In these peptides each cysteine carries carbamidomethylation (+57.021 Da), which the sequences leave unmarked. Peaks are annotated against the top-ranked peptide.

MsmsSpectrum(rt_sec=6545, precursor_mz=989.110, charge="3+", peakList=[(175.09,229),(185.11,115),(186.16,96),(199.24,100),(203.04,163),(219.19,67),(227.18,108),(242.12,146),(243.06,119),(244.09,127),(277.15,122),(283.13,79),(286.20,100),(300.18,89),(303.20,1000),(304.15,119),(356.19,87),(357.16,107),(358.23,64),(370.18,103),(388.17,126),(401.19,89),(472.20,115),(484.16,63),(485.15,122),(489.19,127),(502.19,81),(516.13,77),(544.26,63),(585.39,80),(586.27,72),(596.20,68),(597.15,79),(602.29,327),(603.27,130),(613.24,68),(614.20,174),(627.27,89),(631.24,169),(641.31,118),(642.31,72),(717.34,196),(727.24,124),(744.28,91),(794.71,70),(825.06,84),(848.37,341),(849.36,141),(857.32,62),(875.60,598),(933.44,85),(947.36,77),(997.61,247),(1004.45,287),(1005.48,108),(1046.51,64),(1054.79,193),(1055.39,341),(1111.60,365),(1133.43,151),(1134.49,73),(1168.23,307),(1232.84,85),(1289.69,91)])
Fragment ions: 175.09 (y(1)), 303.20 (y(2)), 489.19 (y(4)), 602.29 (y(5)), 717.34 (y(6)), 848.37 (y(7)), 947.36 (y(8)), 1004.45 (y(9)), 1133.43 (y(10)), 825.06 (y(14)++), 875.60 (y(15)++), 997.61 (y(17)++), 1055.39 (y(18)++), 1111.60 (y(19)++), 1168.23 (y(20)++), 1232.84 (y(21)++), 1289.69 (y(22)++), 203.04 (b(2)), 388.17 (b(4)), 502.19 (b(5)), 631.24 (b(6)), 744.28 (b(7)), 857.32 (b(8)), 794.71 (b(14)++), 286.20 (y(2)-NH3), 401.19 (y(3)-NH3), 472.20 (y(4)-NH3), 185.11 (b(2)-H2O), 242.12 (b(3)-H2O), 370.18 (b(4)-H2O), 484.16 (b(5)-H2O), 485.15 (b(5)-NH3), 613.24 (b(6)-H2O), 614.20 (b(6)-NH3), 727.24 (b(7)-NH3), 603.27 (y(5) 13C), 849.36 (y(7) 13C), 1005.48 (y(9) 13C), 1134.49 (y(10) 13C)
Possible peptides:
* DSGQNELIDEDTRDMLEGVMDIADQR | confident, 99%
Formula: C118H193N35O50S2
Calculated mass: 2964.3077 Da
Matched intensity: 76%
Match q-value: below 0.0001
Measured neutral mass: 2964.308 Da
Order taken from the database: D1-S2, G3-Q4, E10-D11, R13-D14, M15-L16, A23-D24

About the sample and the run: Derived from Salmonella phage SPN3US. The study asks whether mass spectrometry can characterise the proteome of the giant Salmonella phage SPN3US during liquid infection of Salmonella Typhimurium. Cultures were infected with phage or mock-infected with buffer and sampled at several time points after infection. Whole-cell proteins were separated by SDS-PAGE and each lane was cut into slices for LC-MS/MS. Sample details: material: cells; medium: M9CA medium with glucose. The proteins underwent trypsin digestion. Measured on Orbitrap Fusion Lumos. Low-resolution MS/MS; allow 0.5 m/z on fragment masses.